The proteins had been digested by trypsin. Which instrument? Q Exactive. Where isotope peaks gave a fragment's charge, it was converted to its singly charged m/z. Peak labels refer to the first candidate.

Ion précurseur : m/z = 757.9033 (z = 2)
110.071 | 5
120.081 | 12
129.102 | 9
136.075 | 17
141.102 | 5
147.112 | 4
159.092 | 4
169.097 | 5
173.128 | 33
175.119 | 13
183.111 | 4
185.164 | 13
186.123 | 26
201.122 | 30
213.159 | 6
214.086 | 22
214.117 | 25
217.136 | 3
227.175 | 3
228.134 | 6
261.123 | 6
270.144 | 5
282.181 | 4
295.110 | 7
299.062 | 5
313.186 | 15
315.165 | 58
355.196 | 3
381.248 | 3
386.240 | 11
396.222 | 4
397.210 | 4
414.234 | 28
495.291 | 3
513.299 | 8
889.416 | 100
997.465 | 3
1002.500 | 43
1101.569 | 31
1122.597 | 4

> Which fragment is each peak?
175.119 [y1 +R], 889.416 [y7], 1002.500 [y8 +I], 1101.569 [y9 +V], 201.122 [b2 +SI], 315.165 [b3 +N], 414.234 [b4 +V], 513.299 [b5 +V], 183.111 [b2-H2O], 396.222 [b4-H2O], 397.210 [b4-NH3], 495.291 [b5-H2O], 173.128 [a2], 386.240 [a4], 185.164 [internal-VI-CO], 186.123 [internal-NV-CO], 213.159 [internal-VI], 214.117 [internal-NV], 228.134 [internal-IN], 261.123 [internal-PY], 313.186 [internal-NVV], 136.075 [immonium Y]

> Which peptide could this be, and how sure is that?
SINVVIPYYGYAR
Certainty: 0.99

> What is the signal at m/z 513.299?
m/z 513.299 is labelled b5, which refers to the first 5 residues (SINVV), charge 1+.